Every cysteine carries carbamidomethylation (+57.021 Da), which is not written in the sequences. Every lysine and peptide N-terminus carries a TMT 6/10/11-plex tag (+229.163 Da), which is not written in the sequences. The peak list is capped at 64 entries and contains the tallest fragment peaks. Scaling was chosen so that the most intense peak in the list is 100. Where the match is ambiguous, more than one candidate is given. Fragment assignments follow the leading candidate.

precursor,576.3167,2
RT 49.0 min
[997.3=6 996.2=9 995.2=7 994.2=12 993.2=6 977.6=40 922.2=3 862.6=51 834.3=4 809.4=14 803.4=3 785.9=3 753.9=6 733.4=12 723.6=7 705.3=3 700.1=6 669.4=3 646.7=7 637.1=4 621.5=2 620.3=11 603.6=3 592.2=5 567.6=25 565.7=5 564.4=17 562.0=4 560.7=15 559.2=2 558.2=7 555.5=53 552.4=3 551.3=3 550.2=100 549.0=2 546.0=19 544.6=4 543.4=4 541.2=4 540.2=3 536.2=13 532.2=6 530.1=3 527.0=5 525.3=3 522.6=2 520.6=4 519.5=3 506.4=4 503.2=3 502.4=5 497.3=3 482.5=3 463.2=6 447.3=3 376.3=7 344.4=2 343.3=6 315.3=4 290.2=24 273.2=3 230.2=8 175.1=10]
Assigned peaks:
175.1,y1
273.2,y2-17
290.2,y2
315.3,a1
343.3,b1
506.4,b2
532.2,y4
567.6,parent-18^2
620.3,b3
621.5,b3 13C
733.4,b4
809.4,y6
862.6,b5
977.6,b6
Candidate: IYNIEDR
Chance of being right: 0.99
Error: +0.3 ppm
Matched intensity: 34%
Bond coverage: 6 of 6
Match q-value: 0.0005
Protein match: Lysine-specific demethylase 2A (KDM2A, Q9Y2K7)
Order not shown by the fragments: none

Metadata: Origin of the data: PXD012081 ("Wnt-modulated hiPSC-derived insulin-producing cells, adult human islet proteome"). Taxonomy: Homo sapiens. Recorded for this sample: run type: fraction series; material: hiPSC-derived pancreatic endocrine cells and adult pancreatic islets (mixed in TMT pool); extract: basic pH reversed-phase peptide fraction. Proteins were digested with trypsin. Acquisition details: instrument Orbitrap Fusion, fragmentation CID. Fragment tolerance: 0.5 m/z.